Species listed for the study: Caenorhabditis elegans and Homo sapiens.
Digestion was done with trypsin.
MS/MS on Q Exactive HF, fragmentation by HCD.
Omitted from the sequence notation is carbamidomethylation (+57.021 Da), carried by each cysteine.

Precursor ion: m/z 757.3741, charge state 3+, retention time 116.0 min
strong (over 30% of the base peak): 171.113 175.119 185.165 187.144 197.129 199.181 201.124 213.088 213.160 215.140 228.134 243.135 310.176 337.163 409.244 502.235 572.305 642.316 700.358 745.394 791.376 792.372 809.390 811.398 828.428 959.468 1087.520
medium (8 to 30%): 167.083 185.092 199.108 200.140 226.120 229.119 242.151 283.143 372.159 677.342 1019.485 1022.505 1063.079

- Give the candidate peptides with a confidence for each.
  * QAHLGSTNLNFQMQQYVYK	confident

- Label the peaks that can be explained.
  310.176 is y_2, 409.244 is y_3, 572.305 is y_4, 700.358 is y_5, 828.428 is y_6, 959.468 is y_7, 1087.520 is y_8, 337.163 is b_3, 809.390 is b_8, 811.398 is y_6-17, 677.342 is b_7-18, 791.376 is b_8-18, 792.372 is b_8-17, 1019.485 is b_10-17

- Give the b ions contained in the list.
  b3 and b8.

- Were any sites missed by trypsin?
  It has none.